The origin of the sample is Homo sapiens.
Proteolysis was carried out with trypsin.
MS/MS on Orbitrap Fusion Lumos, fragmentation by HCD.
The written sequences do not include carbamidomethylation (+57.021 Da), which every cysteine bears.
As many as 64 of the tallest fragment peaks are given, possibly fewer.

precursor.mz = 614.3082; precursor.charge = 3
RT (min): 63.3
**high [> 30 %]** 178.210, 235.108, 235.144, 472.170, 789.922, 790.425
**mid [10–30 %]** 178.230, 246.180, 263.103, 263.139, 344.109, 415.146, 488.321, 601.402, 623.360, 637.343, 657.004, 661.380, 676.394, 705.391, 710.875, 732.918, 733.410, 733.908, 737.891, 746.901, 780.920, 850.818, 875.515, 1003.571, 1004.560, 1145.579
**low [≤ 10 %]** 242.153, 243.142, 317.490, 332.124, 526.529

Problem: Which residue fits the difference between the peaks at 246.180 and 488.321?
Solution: Observed difference: 242.141. Matching residue: lysine (K) with a diglycine remnant of ubiquitin. Residue mass: 242.138.

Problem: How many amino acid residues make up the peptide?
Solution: It contains 15 residues.

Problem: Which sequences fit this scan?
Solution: DFSAFKDADNELK(gg)VK, almost certain

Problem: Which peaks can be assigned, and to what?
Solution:
235.108 → a2
246.180 → y2
263.103 → b2
332.124 → b3-18
488.321 → y3
601.402 → y4
637.343 → y10^2+
710.875 → y11^2+
737.891 → y12-17^2+
1145.579 → y9

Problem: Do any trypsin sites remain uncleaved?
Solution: Yes, 1; the enzyme did not cut after K6.